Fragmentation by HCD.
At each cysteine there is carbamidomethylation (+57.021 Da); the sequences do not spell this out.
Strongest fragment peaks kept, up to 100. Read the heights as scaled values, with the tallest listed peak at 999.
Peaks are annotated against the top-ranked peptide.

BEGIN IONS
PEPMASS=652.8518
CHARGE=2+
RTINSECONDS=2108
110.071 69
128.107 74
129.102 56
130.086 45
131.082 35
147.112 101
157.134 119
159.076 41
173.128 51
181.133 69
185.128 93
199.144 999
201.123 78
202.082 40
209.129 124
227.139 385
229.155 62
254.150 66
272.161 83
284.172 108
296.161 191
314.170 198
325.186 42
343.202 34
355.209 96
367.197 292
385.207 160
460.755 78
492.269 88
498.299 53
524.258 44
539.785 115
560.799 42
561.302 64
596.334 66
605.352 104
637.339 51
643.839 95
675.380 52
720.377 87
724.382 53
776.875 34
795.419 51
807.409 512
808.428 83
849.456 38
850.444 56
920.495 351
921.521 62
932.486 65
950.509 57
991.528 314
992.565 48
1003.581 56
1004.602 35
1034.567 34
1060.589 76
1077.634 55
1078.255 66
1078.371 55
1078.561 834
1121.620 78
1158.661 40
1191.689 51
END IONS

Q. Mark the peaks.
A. {"147.112": "y1 +K", "284.172": "y2 +H", "355.209": "y3 +A", "492.269": "y4 +H", "605.352": "y5 +L", "720.377": "y6 +D", "807.409": "y7 +S", "920.495": "y8 +L", "460.755": "y8²⁺", "991.528": "y9 +A", "1078.561": "y10 +S", "539.785": "y10²⁺", "596.334": "y11²⁺ +L", "227.139": "b2 +[Acetyl]-AL", "314.170": "b3 +S", "385.207": "b4 +A", "498.299": "b5 +L", "129.102": "y1-H2O", "130.086": "y1-NH3", "209.129": "b2-H2O", "296.161": "b3-H2O", "367.197": "b4-H2O", "795.419": "b8-H2O", "932.486": "b9-H2O", "199.144": "a2", "643.839": "precursor-H2O²⁺", "131.082": "internal-SA-CO", "157.134": "internal-AL-CO", "159.076": "internal-SA", "173.128": "internal-LS-CO", "185.128": "internal-AL", "201.123": "internal-LS", "254.150": "internal-LSA-H2O", "272.161": "internal-LSA", "110.071": "imm H"}

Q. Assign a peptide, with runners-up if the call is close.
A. {"[Acetyl]-ALSALSDLHAHK": "99%"}

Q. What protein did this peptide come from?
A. Hemoglobin subunit alpha (HBA1, P69905), residues 80 to 91.

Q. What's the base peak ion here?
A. The ion a2 gives the peak at m/z 199.144; it corresponds to the first 2 residues (AL), charge 1+, minus CO.

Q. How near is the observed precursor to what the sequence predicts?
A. Error in ppm: +0.5 (calculated m/z 652.8515).

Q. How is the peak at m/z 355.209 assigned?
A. The ion at m/z 355.209 is y3, corresponding to the last 3 residues (AHK), charge 1+.